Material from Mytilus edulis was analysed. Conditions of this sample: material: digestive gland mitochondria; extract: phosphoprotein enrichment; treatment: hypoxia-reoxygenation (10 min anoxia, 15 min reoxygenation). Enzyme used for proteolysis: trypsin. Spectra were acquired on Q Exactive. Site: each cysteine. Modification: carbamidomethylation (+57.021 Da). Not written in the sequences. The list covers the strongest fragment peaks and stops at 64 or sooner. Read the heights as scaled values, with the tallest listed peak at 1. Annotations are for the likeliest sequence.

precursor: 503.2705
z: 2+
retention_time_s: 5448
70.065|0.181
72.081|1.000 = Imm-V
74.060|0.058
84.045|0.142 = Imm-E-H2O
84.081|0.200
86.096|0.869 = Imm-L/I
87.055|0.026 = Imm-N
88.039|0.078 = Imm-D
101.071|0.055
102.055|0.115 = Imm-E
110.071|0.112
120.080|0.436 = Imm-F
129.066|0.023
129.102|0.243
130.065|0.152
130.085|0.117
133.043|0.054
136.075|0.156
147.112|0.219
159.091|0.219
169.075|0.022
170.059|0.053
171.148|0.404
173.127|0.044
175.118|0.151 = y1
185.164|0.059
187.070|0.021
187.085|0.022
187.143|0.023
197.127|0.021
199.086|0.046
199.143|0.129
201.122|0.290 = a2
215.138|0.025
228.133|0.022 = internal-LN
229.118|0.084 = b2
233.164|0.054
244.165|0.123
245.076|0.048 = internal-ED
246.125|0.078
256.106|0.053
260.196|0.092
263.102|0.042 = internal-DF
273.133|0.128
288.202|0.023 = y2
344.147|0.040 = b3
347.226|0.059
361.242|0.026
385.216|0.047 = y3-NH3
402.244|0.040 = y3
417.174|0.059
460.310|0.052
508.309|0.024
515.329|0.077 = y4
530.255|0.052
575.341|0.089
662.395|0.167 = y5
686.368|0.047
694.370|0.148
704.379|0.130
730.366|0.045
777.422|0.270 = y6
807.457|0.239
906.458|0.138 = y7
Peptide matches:
1) VEDFLNLR (0.99)
Modified residues: none
Molecular formula: C45H72N12O14
Matched intensity: 50%
Cleavages seen: 7 of 7
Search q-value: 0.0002
Protein: TTC26 (MEDL_55745, A0A8S3UCS2)
Protein positions: 31-38
Taxon: Mytilus edulis
Measured neutral mass: 1004.526 Da